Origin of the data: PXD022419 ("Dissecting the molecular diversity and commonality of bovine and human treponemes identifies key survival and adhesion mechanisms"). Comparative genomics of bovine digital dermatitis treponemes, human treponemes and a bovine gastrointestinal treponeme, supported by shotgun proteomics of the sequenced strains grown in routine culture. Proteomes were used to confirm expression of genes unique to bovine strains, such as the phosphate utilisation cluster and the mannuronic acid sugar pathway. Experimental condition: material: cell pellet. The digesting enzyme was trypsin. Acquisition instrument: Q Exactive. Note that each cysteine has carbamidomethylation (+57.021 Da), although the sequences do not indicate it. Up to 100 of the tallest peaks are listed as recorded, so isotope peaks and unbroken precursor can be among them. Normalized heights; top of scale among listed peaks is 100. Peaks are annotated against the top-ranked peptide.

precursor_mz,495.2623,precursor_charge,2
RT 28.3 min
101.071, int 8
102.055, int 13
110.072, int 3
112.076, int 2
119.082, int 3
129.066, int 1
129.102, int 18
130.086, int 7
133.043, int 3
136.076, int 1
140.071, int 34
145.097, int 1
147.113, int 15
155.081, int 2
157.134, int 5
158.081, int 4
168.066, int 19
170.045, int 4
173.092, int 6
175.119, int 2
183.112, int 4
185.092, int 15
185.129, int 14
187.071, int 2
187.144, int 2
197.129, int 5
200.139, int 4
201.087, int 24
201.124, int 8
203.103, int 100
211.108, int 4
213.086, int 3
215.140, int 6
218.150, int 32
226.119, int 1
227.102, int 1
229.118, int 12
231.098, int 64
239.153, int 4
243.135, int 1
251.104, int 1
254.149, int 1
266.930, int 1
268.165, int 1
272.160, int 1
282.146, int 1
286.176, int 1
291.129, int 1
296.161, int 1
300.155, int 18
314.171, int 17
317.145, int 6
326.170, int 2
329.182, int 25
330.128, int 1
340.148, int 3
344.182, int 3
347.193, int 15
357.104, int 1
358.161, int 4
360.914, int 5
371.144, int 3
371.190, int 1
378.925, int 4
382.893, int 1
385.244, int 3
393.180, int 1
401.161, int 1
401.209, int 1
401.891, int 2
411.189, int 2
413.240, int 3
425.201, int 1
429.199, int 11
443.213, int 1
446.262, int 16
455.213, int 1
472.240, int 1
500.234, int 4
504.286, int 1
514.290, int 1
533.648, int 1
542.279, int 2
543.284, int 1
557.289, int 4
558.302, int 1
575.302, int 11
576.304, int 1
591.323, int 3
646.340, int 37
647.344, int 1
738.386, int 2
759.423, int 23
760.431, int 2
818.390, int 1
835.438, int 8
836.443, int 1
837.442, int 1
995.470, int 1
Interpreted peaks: 147.113 -> y1 +K; 218.150 -> y2 +A; 347.193 -> y3 +E; 446.262 -> y4 +V; 575.302 -> y5 +E; 646.340 -> y6 +A; 759.423 -> y7 +I; 231.098 -> b2 +TE; 344.182 -> b3 +I; 129.102 -> y1-H2O; 130.086 -> y1-NH3; 200.139 -> y2-H2O; 201.124 -> y2-NH3; 329.182 -> y3-H2O; 557.289 -> y5-H2O; 213.086 -> b2-H2O; 326.170 -> b3-H2O; 203.103 -> a2; 157.134 -> int(IA-CO); 173.092 -> int(AE-CO); 185.129 -> int(IA); 201.087 -> int(AE); 211.108 -> int(EV-H2O); 215.140 -> int(EI-CO); 229.118 -> int(EV); 243.135 -> int(EI); 282.146 -> int(AEV-H2O); 296.161 -> int(EIA-H2O); 300.155 -> int(AEV); 314.171 -> int(EIA); 340.148 -> int(EVE-H2O); 358.161 -> int(EVE); 413.240 -> int(IAEV); 429.199 -> int(AEVE); 443.213 -> int(EIAE); 102.055 -> imm. E; 576.304 -> y5 13C; 647.344 -> y6 13C; 760.431 -> y7 13C
Proposed peptide: TEIAEVEAK - high
Mods: none
Molecular formula: C42H72N10O17
Intensity explained: 74%
Protein: Serine--tRNA ligase (serS, A0A0B7GRK3)
Location: 83-91
Neutral mass: 988.510 Da